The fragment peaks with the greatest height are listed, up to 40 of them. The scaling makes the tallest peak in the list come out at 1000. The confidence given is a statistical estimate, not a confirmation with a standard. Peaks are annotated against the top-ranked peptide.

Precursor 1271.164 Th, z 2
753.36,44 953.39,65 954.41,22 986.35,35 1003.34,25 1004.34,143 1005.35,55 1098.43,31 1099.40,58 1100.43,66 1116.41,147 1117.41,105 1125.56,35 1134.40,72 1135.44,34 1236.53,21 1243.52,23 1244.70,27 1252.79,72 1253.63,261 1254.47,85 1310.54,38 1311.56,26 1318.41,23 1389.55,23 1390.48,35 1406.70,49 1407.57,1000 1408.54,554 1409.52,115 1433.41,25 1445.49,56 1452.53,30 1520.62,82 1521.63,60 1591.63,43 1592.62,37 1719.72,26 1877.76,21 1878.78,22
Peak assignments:
- y6, 753.36
- y8 +SL, 953.39
- y9 +F, 1100.43
- y12 +PPL, 1407.57
- y13 +L, 1520.62
- y14 +A, 1591.63
- y15 +Q, 1719.72
- y17 +GT, 1877.76
- y21++, 1125.56
- b11, 1134.40
- y12-H2O, 1389.55
- y12-NH3, 1390.48
- b10-H2O, 1003.34
- b10-NH3, 1004.34
- b11-H2O, 1116.41
- y8 M+1, 954.41
- b10-NH3 M+1, 1005.35
- b11 M+1, 1135.44
- y12 M+1, 1408.54
- y13 M+1, 1521.63
- y14 M+1, 1592.62
- y17 M+1, 1878.78
Match: QYASLTGTQALPPLFSLGYHQSR[Label:13C(6)], probability 90%
Modified residues: a heavy SILAC label on R23; Formula: C109[13C]6H175N31O34; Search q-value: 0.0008; Source protein: Neutral alpha-glucosidase AB (GANAB, Q14697); Protein's organism: Homo sapiens

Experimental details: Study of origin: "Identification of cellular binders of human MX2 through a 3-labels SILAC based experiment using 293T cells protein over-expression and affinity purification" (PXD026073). Taxonomy: Homo sapiens. Recorded for this sample: strain: 293T; material: cell lysate; extract: streptavidin affinity purification. Protease used: trypsin. The instrument used was LTQ Orbitrap Velos. Expect fragment mass errors of up to 0.5 m/z.